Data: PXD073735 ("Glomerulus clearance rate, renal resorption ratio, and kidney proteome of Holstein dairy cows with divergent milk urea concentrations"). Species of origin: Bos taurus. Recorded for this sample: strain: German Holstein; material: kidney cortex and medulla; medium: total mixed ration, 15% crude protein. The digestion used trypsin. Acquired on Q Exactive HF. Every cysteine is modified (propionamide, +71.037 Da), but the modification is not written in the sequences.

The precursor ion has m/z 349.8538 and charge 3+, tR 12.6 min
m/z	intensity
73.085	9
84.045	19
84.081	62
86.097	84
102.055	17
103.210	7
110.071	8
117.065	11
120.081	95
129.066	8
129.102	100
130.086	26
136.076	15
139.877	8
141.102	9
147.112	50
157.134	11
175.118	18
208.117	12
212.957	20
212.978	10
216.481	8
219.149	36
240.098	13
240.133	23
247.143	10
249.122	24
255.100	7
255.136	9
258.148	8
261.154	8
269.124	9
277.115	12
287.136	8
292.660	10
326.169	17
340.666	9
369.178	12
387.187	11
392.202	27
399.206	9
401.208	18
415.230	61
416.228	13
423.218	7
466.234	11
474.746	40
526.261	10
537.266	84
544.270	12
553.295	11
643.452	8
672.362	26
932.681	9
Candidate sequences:
#1 VFEKEPGNK - very high, 99%
Share of listed intensity explained: 57%
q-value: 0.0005
Specificity: one end was not made by the enzyme
Order taken from the database: P6-G7
Explained peaks:
imm. E-H2O 84.045
imm. K-NH3 84.081
imm. E 102.055
imm. F 120.081
y1-H2O 129.102
y1-NH3 130.086
y1 147.112
y4++ 208.117
a2 219.149
b2 247.143
y2 261.154
internal-PGN 269.124
internal-EKE-H2O 369.178
internal-EKE 387.187
y7-H2O++ 392.202
y7++ 401.208
y4 415.230
y8-NH3++ 466.234
y8++ 474.746
y5-H2O 526.261
y5 544.270
y6 672.362